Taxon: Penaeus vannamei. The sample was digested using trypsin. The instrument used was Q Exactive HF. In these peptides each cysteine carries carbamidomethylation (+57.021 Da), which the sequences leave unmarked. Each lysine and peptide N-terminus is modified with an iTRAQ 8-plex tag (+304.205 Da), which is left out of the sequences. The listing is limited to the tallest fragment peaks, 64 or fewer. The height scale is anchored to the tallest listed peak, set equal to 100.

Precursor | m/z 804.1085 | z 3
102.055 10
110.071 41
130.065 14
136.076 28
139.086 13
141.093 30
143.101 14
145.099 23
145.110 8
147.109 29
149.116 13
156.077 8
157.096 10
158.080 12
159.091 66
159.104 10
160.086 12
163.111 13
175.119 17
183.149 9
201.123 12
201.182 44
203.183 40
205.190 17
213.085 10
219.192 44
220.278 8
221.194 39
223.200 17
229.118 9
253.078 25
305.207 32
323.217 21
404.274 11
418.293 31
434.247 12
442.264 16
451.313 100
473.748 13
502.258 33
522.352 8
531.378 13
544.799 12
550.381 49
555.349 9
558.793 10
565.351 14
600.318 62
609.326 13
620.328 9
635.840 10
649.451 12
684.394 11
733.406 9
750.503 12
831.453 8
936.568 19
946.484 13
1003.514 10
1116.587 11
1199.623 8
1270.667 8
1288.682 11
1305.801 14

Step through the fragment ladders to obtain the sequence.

The 3+ precursor at m/z 804.1085 corresponds to a neutral mass of 2409.304 Da.

We read the y series from the C-terminus, starting from water plus a proton (19.018):
y1 451.313: +432.295 = K(+304.21)
y2 550.381: +99.068 = V
y3 649.451: +99.070 = V
y4 750.503: +101.052 = T
y ion 936.568: +186.065 = a mass that would fit W, or A + D, or E + G
What remains between the final y ion and the whole peptide (MH+)? 1473.74 = a gap that this step does not resolve

Starting from a proton (1.007), the b series reads from the N-terminus:
b1 442.264: +441.257 = H with the terminal +304.21
b2 555.349: +113.085 = L/I
b3 684.394: +129.045 = E
b4 831.453: +147.059 = F
b5 946.484: +115.031 = D
b6 1003.514: +57.030 = G
b7 1116.587: +113.073 = L/I
b9 1288.682: +172.095 = a mass that would fit A + T

b 1288.682 plus y 936.568 differs from the neutral mass plus two protons by 186.07 = W

From these steps alone: HLEFDGL[172.095]W[186.065]TVVK. Each L may be isoleucine.

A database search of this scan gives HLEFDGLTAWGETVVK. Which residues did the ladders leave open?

172.095 Da is TA, whose residues add up to 172.085.
186.065 Da is GE, whose residues add up to 186.064.
Its calculated mass is 2409.315 Da, and the precursor gives 2409.304.

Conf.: confident
Ions assigned:
- 102.055: immonium E
- 110.071: immonium H
- 159.091: immonium W
- 201.123: int TV
- 442.264: b1
- 451.313: y1
- 473.748: b5(2+)
- 502.258: b6(2+)
- 550.381: y2
- 555.349: b2
- 558.793: b7(2+)
- 600.318: b8-H2O(2+)
- 609.326: b8(2+)
- 635.840: b9-H2O(2+)
- 649.451: y3
- 684.394: b3
- 750.503: y4
- 831.453: b4
- 936.568: y6
- 946.484: b5
- 1003.514: b6
- 1116.587: b7
- 1199.623: b8-H2O
- 1270.667: b9-H2O
- 1288.682: b9